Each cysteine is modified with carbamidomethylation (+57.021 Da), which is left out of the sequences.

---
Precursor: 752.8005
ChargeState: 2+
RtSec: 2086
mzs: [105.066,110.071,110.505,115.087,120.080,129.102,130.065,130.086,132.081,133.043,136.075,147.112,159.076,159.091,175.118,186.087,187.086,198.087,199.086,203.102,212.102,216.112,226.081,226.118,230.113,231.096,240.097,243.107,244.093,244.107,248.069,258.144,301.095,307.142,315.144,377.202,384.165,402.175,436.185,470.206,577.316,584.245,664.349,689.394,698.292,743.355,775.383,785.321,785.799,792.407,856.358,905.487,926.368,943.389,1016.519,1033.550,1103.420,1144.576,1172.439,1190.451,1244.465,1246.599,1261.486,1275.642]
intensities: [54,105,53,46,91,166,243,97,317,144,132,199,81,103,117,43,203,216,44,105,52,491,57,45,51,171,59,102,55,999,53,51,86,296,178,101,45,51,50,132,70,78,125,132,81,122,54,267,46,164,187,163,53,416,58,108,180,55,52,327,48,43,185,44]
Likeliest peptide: GWASCSASNNYCK, secure, 99%
Calculated monoisotopic mass: 1503.5871 Da
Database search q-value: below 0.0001
Protein match: Phospholipase A2 (LOC115581783, A0A671XF29)
Species: Sparus aurata
Order taken from the database: G1-W2
Explained peaks: {"129.10": "y1-H2O", "130.09": "y1-NH3", "133.04": "imm. C(cam)", "136.08": "imm. Y", "147.11": "y1", "159.08": "int AS", "159.09": "imm. W", "216.11": "a2", "244.11": "b2", "248.07": "int SC", "307.14": "y2", "315.14": "b3", "384.17": "b4-H2O", "402.18": "b4", "470.21": "y3", "584.25": "y4", "698.29": "y5", "785.32": "y6", "856.36": "y7", "926.37": "y8-NH3", "943.39": "y8", "1103.42": "y9", "1172.44": "y10-H2O", "1190.45": "y10", "1244.47": "y11-NH3", "1261.49": "y11"}
Further peaks fit a co-eluting peptide: TENQQLQSSLTEK, charge 2, m/z 753.38; its peaks: b2 231.10, y3 377.20, y5 577.32, y6 664.35, y7 792.41, y8 905.49, y9 1033.55, y11 1275.64

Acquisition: Sample from Sparus aurata. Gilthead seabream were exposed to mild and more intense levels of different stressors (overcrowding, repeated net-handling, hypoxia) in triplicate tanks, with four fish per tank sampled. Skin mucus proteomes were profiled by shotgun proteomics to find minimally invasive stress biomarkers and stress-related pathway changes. Sample conditions: material: skin mucus; treatment: hypoxia. The proteins were cleaved with trypsin. Analysis was carried out on Q Exactive.